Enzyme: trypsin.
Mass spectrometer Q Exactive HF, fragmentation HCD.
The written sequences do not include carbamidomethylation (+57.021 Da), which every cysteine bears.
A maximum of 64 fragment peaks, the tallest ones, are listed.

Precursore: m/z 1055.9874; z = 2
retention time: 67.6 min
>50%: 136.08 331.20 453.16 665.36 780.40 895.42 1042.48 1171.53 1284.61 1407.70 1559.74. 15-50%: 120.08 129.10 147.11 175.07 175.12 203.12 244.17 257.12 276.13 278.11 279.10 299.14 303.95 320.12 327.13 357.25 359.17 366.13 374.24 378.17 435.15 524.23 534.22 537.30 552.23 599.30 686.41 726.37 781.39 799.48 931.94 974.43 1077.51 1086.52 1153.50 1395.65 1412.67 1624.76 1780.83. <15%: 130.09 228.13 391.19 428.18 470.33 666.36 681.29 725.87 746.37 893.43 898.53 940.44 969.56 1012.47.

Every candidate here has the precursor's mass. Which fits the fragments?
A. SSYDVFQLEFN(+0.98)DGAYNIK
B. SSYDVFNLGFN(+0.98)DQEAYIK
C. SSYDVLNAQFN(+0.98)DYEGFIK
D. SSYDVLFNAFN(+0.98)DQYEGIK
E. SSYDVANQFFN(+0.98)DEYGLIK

The answer is A.

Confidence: 99%
Peak identities:
- 120.08: imm(F)
- 129.10: y1-H2O
- 130.09: y1-NH3
- 136.08: imm(Y)
- 147.11: y1
- 175.07: b2
- 228.13: NI internal
- 276.13: FQ internal
- 278.11: YN internal
- 279.10: YD internal
- 320.12: b3-H2O
- 366.13: SYD internal
- 374.24: y3
- 378.17: YDV internal
- 435.15: b4-H2O
- 453.16: b4
- 524.23: a5
- 534.22: b5-H2O
- 537.30: y4
- 552.23: b5
- 665.36: y6
- 681.29: b6-H2O
- 780.40: y7
- 895.42: y8
- 940.44: b8
- 1012.47: y17(2+)
- 1042.48: y9
- 1153.50: y10-H2O
- 1171.53: y10
- 1284.61: y11
- 1395.65: y12-NH3
- 1412.67: y12
- 1559.74: y13